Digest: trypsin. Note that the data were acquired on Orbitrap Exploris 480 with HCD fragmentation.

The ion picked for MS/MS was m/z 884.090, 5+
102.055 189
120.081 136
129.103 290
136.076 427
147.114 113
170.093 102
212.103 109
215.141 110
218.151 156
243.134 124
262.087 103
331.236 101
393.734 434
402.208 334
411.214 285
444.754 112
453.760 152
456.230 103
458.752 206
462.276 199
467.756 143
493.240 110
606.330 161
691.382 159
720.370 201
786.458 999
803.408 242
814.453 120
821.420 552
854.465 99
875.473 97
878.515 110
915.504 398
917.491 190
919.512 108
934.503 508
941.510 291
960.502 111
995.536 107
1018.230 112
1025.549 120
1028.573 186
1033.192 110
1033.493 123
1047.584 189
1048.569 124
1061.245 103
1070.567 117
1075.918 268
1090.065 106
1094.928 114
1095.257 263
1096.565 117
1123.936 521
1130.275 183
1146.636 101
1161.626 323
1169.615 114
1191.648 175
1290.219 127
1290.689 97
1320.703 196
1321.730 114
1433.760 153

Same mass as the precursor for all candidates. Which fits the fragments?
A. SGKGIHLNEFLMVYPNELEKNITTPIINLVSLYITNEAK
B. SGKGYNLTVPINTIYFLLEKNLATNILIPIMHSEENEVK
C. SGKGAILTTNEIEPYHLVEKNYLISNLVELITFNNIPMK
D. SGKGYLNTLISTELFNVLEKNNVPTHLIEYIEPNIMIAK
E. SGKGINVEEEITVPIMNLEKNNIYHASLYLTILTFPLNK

Which one? D, SGKGYLNTLISTELFNVLEKNNVPTHLIEYIEPNIMIAK. b and y ion matches: 3 for A, 6 for B, 1 for C, 26 for D and 1 for E.

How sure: 90%
Interpreted peaks: 102.055 immonium E, 120.081 immonium F, 129.103 y1-18, 136.076 immonium Y, 147.114 y1, 212.103 int. PN, 215.141 int. TL, 218.151 y2, 243.134 int. EL, 331.236 y3, 393.734 y7(2+), 402.208 b8-18(2+), 411.214 b8(2+), 456.230 int. PNIM, 458.752 b9-18(2+), 462.276 y4, 467.756 b9(2+), 493.240 b5, 606.330 b6, 691.382 int. PTHLIE, 720.370 b7, 786.458 y7, 803.408 b8-18, 821.420 b8, 915.504 y8, 934.503 b9, 941.510 y16(2+), 1018.230 y26(3+), 1047.584 b10, 1061.245 y27(3+), 1075.918 b29(3+), 1094.928 y28(3+), 1095.257 y28(3+) iso1, 1123.936 y29(3+), 1130.275 b30(3+), 1161.626 b21(2+), 1191.648 y10, 1290.219 y22(2+), 1320.703 y11